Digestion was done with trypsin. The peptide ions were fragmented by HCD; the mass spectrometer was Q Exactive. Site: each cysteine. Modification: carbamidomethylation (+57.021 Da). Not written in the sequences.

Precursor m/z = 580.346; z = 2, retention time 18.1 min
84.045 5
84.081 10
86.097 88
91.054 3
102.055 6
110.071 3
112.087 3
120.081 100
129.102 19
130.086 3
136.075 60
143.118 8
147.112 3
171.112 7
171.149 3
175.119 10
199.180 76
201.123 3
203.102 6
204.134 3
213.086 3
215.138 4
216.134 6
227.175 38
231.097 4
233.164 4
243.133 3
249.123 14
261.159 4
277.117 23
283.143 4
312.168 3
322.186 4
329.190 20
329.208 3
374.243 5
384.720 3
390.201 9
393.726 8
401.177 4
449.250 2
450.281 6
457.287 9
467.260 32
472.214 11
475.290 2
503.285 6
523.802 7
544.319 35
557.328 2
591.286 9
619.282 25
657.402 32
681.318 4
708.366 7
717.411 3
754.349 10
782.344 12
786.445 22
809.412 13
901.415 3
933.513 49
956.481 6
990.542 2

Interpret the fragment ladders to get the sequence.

With a charge of 2+, the precursor at m/z 580.346 amounts to 1158.677 Da as a neutral molecule.

The y series is read from the C-terminus and starts from water plus a proton (19.018):
y1 175.119: +156.101 = R
y3 329.190: +154.071 = possibly G + P (order not shown)
y4 457.287: +128.097 = K
y5 544.319: +87.032 = S
y6 657.402: +113.083 = L/I
y7 786.445: +129.043 = E
y8 933.513: +147.068 = F
Remaining mass between the last y ion and MH+: 226.17 = tentatively L/I + L/I

The b series is read from the N-terminus and starts from a proton (1.007):
b2 227.175: +226.168 = tentatively L/I + L/I
b3 374.243: +147.068 = F
b4 503.285: +129.042 = E

From these steps alone: [gap 226.168]FELSK[gap 154.071]R. I and L are not distinguished.

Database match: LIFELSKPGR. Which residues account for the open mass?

The gap of 226.168 is LI, calculated 226.168.
The gap of 154.071 is PG, calculated 154.074.
Whole peptide: calculated 1158.676 Da, measured 1158.677.

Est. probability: 0.99
Fragment matches:
175.119 → y1
329.190 → y3
457.287 → y4
544.319 → y5
657.402 → y6
329.208 → y6++
786.445 → y7
393.726 → y7++
933.513 → y8
467.260 → y8++
523.802 → y9++
227.175 → b2
374.243 → b3
503.285 → b4
312.168 → y3-NH3
384.720 → y7-H2O++
199.180 → a2
475.290 → a4
201.123 → int(LS)
215.138 → int(EL-CO)
216.134 → int(SK)
233.164 → int(IF-CO)
243.133 → int(EL)
249.123 → int(FE-CO)
261.159 → int(IF)
277.117 → int(FE)
390.201 → int(IFE)
84.045 → imm. E-H2O
84.081 → imm. K-NH3
86.097 → imm. L/I
102.055 → imm. E
112.087 → imm. R-NH3
120.081 → imm. F